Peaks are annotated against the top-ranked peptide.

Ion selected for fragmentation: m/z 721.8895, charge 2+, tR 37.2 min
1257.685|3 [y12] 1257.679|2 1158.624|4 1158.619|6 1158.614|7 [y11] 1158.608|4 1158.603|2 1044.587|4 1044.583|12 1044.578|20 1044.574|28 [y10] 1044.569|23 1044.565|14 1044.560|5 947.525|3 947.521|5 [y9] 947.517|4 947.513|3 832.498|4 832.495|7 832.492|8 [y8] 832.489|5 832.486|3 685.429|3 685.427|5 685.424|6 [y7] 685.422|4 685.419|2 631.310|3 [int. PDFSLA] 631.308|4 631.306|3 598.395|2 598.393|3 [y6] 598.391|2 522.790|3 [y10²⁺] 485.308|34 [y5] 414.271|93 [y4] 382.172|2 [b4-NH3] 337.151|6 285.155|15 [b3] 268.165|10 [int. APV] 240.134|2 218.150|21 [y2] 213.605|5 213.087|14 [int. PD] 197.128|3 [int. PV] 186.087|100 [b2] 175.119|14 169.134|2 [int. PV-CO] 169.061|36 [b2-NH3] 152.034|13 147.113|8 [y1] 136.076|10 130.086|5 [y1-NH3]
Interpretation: GQVNPDFSLAPVAK [99%]
Modified residues: none
Monoisotopic mass: 1441.7565 Da
Precursor mass error: +5.5 ppm
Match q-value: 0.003
Observed mass: 1441.764 Da
Order not fixed by the main ion series: G1-Q2, P11-V12

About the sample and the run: enzyme=trypsin. Data acquired on Q Exactive HF.